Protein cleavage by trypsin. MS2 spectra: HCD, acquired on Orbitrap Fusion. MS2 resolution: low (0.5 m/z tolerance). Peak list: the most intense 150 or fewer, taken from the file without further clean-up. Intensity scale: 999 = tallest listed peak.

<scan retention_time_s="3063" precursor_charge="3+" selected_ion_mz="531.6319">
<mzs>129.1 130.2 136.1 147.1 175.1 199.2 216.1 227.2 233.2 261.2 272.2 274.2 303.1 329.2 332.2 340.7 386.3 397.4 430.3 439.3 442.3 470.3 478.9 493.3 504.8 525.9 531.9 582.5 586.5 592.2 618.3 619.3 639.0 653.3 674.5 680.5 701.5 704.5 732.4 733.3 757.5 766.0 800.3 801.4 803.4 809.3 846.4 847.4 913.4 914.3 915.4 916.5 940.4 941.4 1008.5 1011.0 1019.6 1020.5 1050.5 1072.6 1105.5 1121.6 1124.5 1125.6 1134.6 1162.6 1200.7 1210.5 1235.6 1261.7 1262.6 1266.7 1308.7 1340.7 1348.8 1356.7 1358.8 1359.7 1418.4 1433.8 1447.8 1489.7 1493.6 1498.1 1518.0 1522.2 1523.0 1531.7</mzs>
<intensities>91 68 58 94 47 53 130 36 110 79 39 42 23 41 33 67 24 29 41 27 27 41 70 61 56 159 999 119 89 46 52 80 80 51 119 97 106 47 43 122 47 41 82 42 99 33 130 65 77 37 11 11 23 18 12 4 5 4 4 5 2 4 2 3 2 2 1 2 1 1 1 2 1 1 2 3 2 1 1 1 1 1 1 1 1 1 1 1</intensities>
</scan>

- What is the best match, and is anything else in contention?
  SRYETYIHLLAVK (high)

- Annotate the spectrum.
  216.1 = a2; 582.5 = b9^2; 674.5 = b11^2; 680.5 = y6; 147.1 = y1; 129.1 = y1-18; 800.3 = b6; 619.3 = b5-18; 639.0 = b10^2; 913.4 = b7; 478.9 = y8^2; 340.7 = y6^2; 136.1 = imm Y; 801.4 = b6 iso1; 430.3 = y4; 272.2 = y5^2; 914.3 = b7 iso1; 227.2 = b2-17; 397.4 = y7^2; 1050.5 = b8

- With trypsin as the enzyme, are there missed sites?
  1 found, after R2.

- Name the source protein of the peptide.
  PH and SEC7 domain-containing protein 2 (Psd2, Q6P1I6), residues 703 to 715.